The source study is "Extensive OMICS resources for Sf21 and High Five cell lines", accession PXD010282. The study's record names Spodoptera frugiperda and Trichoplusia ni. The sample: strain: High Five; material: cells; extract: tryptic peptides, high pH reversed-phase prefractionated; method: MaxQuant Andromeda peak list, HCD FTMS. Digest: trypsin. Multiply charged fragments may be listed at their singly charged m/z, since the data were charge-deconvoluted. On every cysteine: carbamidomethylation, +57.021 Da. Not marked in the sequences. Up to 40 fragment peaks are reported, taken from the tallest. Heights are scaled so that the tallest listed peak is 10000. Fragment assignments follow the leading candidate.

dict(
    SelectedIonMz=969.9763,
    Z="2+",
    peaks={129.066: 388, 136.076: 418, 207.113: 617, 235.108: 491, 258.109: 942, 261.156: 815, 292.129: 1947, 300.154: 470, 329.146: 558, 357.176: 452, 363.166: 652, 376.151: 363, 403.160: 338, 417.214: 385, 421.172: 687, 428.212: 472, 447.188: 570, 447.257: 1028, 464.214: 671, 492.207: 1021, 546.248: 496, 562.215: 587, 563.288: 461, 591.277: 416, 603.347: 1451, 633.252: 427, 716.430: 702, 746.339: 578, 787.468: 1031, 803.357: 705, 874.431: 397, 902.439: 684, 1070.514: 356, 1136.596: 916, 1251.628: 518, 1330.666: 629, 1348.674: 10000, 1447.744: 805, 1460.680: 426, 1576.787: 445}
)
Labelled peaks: 129.066 -> internal-GA; 136.076 -> imm Y; 207.113 -> a2; 235.108 -> b2; 258.109 -> internal-GAE; 261.156 -> y2; 292.129 -> b3; 300.154 -> internal-AEV; 357.176 -> internal-GAEV; 363.166 -> b4; 421.172 -> internal-YGAE; 447.188 -> internal-PDSF; 447.257 -> y4; 464.214 -> a5; 492.207 -> b5; 562.215 -> internal-PDSFD; 591.277 -> b6; 603.347 -> y6; 633.252 -> internal-PDSFDA; 716.430 -> y7; 787.468 -> y8; 803.357 -> b8; 1136.596 -> y11; 1251.628 -> y12; 1330.666 -> y13-18; 1348.674 -> y13; 1447.744 -> y14; 1576.787 -> y15
Likeliest peptide: AYGAEVPDSFDALGVSVNK
Confidence in the match: 99%
Chemical formula: C86H131N21O30; Measured neutral mass: 1937.938 Da; Residues the ladder does not order: A1-Y2, S9-D11, G14-V15, S16-V17, N18-K19